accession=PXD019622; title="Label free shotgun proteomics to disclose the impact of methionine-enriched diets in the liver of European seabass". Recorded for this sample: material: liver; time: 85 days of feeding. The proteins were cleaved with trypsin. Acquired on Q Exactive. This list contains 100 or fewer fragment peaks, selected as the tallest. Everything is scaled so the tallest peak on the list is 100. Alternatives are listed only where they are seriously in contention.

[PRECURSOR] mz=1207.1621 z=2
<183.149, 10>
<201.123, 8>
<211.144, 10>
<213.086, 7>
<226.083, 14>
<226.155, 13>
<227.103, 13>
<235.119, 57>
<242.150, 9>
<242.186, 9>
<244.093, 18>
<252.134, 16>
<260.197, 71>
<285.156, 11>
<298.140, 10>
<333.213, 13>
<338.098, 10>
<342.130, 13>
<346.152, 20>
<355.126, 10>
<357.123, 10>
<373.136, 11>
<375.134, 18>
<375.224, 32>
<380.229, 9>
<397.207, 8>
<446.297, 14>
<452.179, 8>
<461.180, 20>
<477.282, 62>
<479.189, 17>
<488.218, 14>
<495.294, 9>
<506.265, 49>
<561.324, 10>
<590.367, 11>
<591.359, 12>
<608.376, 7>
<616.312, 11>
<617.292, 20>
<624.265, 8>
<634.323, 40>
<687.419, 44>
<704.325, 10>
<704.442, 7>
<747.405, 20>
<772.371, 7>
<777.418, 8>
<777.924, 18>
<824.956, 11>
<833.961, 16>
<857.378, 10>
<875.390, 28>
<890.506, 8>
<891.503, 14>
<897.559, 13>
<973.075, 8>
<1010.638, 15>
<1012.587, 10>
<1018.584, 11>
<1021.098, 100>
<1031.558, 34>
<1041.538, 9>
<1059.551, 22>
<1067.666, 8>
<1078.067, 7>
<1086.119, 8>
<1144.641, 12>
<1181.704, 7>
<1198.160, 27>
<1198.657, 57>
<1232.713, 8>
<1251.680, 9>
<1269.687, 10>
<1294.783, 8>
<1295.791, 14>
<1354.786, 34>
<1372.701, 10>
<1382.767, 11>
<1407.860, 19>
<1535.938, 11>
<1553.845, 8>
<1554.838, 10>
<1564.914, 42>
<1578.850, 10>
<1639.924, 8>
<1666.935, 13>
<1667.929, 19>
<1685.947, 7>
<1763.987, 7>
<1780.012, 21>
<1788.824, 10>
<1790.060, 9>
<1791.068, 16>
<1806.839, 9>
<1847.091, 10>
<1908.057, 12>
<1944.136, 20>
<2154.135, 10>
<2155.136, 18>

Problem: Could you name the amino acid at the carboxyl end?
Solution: K, that is, lysine.

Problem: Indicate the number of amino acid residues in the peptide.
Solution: A total of 22 residues.

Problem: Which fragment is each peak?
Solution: y19^2 = 1021.098, y2 = 260.197, int. PPGPK = 477.282, prec-NH3^2 = 1198.657, y4 = 506.265, y14 = 1564.914, y5 = 634.323, y9 = 1031.558, y12 = 1354.786, y3 = 375.224, prec-H2O^2 = 1198.160, b10 = 1059.551, b17 = 1780.012, y5-NH3 = 617.292, y18 = 1944.136, y6 = 747.405, b16 iso1 = 1667.929, b20 iso1 = 2155.136, b2 = 244.093, int. QMD = 375.134, y16 iso1 = 1791.068, int. PPG = 252.134, b16^2 = 833.961, b2-H2O = 226.083, int. LQMD = 488.218, b16 = 1666.935, int. PK = 226.155, int. EP = 227.103, y10 = 1144.641, b18 = 1908.057, int. LGN = 285.156, b3 = 373.136, y5-H2O = 616.312, b13 = 1382.767, b16-H2O^2 = 824.956, int. PGPKPL = 590.367, int. PL-CO = 183.149, y19-NH3^2 = 1012.587, y17 = 1847.091, int. PL = 211.144, b3-H2O = 355.126, b12 = 1269.687, b20 = 2154.135, b15 iso1 = 1554.838, y2-H2O = 242.186, b10-H2O = 1041.538, b12-H2O = 1251.680, int. PGPK = 380.229, int. PLLGN = 495.294, y16 = 1790.060, int. LQ = 242.150, b17^2 = 890.506, b15^2 = 777.418, b6 = 624.265, b4-H2O = 452.179, b15 = 1553.845, int. PLLGNL = 608.376

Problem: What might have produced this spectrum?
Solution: ENEPPGPKPLPLLGNLLQMDLK (0.99)